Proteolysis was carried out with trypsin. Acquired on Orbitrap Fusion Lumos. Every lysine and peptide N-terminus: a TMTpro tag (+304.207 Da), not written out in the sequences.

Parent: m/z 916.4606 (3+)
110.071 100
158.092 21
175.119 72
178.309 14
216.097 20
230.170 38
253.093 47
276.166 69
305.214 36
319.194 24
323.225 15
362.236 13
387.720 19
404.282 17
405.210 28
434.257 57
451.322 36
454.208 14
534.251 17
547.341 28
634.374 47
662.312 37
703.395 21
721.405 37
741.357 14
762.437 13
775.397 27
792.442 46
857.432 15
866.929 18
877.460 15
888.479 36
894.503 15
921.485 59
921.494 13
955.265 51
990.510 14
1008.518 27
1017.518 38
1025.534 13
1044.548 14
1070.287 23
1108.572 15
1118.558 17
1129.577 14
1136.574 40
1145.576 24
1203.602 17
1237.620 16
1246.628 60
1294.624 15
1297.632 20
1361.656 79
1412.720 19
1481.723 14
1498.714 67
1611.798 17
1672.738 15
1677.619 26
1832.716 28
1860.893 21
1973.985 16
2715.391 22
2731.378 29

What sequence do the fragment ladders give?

Precursor at m/z 916.4606 and 3+, hence neutral mass 2746.360 Da.

y series, C-terminal residue first, counted from water plus a proton (19.018):
y1 175.119: +156.101 = R
y2 276.166: +101.047 = T
y3 405.210: +129.044 = E
y4 534.251: +129.041 = E
y5 662.312: +128.061 = Q
y6 775.397: +113.085 = L/I
y7 888.479: +113.082 = L/I
y8 1017.518: +129.039 = E
y9 1145.576: +128.058 = Q
y10 1246.628: +101.052 = T
y11 1361.656: +115.028 = D
y12 1498.714: +137.058 = H
y13 1611.798: +113.084 = L/I
End of the y ladder to MH+: 1135.57 = a gap (residues unknown)

b ladder, starting at 1.007 for a proton, read from the N-terminus:
b1 434.257: +433.250 = E with the terminal +304.21
b2 547.341: +113.084 = L/I
b3 634.374: +87.033 = S
b4 721.405: +87.031 = S
b5 792.442: +71.037 = A
b6 921.485: +129.043 = E
b7 1008.518: +87.033 = S
b8 1136.574: +128.056 = Q

Peptide matched to the spectrum: ELSSAESQLHDTQELLQEETR, computed mass 2746.358 Da. These steps cannot tell L from I.

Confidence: almost certain
Peaks accounted for: 110.07 imm(H) | 158.09 y1-NH3 | 175.12 y1 | 216.10 internal SQ | 253.09 internal HD | 276.17 y2 | 305.21 tag ion | 405.21 y3 | 434.26 b1 | 534.25 y4 | 547.34 b2 | 634.37 b3 | 662.31 y5 | 703.40 b4-H2O | 721.41 b4 | 775.40 y6 | 792.44 b5 | 888.48 y7 | 921.49 b6 | 990.51 b7-H2O | 1008.52 b7 | 1017.52 y8 | 1118.56 b8-H2O | 1136.57 b8 | 1145.58 y9 | 1246.63 y10 | 1361.66 y11 | 1498.71 y12 | 1611.80 y13